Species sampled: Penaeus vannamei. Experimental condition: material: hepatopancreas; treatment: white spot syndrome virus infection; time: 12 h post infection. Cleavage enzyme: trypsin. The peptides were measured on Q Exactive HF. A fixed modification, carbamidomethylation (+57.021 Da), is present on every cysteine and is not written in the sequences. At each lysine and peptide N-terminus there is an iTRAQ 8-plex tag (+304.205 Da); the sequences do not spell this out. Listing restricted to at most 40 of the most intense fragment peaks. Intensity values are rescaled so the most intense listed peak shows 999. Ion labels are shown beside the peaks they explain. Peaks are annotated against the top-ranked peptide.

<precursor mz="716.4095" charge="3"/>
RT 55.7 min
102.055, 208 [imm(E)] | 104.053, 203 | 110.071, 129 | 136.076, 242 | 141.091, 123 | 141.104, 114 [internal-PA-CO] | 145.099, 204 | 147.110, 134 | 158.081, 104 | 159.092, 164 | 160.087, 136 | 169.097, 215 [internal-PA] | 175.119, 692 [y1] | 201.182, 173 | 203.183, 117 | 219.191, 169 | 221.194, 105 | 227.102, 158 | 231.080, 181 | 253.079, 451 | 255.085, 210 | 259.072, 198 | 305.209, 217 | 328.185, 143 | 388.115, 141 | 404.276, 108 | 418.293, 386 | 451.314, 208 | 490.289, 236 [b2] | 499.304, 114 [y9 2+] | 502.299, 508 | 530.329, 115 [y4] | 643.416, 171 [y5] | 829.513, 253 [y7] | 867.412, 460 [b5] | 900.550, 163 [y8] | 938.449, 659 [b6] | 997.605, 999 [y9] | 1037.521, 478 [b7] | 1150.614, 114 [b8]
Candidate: GQFDDAVLPASVLLLER
Confidence in the match: secure
PTMs: only the fixed ones
Elemental formula: C90[13C]7H159N24[15N]O29
Calculated mass: 2146.1941 Da
Error: +5.9 ppm
Matched intensity: 50%
Backbone bonds with an ion: 10 of 16
Observed mass: 2146.207 Da
Order not shown by the fragments: G1-Q2, F3-D5, S11-V12, L14-E16